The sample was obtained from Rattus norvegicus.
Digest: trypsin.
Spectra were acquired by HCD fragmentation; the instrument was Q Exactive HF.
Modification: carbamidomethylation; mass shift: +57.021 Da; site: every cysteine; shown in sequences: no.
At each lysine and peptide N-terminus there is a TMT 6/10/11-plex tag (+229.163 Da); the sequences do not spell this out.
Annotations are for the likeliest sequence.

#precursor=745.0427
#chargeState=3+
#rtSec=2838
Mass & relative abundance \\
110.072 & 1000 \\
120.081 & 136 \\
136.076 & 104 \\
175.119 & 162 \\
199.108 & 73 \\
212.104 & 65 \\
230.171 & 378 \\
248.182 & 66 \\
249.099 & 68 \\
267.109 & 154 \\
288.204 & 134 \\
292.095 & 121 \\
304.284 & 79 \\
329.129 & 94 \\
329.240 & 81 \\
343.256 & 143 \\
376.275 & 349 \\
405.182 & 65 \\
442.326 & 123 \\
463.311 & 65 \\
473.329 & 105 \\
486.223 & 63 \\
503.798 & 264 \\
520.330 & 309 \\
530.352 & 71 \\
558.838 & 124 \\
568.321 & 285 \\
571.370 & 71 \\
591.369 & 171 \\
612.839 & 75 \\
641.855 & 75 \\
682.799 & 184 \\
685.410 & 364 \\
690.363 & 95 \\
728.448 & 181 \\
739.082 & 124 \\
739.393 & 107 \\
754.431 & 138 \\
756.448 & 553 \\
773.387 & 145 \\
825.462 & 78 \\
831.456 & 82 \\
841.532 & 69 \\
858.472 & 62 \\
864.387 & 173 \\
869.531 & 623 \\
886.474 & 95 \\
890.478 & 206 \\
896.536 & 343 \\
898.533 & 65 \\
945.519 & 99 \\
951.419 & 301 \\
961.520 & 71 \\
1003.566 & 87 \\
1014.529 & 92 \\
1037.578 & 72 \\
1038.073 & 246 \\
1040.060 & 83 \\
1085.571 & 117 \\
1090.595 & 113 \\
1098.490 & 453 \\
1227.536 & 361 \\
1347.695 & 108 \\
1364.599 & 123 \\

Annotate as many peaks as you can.
y1 175.119
y2 288.204
y7 864.387
y8 951.419
y9 1098.490
y10 1227.536
y11 1364.599
y11++ 682.799
b1 329.240
b2 442.326
b4 685.410
b5 756.448
b6 869.531
b7++ 503.798
b8++ 568.321
b9++ 641.855
a5 728.448
a6 841.532
int(HE-H2O) 249.099
int(HE) 267.109
imm(H) 110.072
imm(F) 120.081
tag ion 230.171

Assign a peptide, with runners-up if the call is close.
{"VLQDAIHEFSGTCEELR": 0.99}

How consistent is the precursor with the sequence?
The error is +0.7 ppm relative to the theoretical m/z of 745.0422.